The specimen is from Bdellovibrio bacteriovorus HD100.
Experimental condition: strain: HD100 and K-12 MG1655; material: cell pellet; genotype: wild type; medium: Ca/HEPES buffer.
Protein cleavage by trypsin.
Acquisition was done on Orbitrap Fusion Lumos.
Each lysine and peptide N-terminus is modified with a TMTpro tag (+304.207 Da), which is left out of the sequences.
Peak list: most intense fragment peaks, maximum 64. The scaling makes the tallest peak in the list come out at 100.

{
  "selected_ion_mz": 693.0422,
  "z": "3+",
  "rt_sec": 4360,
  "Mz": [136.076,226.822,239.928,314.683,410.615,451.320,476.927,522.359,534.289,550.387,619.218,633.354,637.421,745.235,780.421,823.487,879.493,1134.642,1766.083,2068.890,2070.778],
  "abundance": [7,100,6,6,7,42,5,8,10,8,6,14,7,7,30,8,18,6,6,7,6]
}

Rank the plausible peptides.
GGDVFVLDM[Oxidation]GESVK
Estimated confidence: confident, 99%
Alternative assignments: -

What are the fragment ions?
y(1) (451.320), b(3) (534.289), y(2) (550.387), b(4) (633.354), y(3) (637.421), b(5) (780.421), y(5) (823.487), b(6) (879.493), y(8)-CH4SO (1134.642)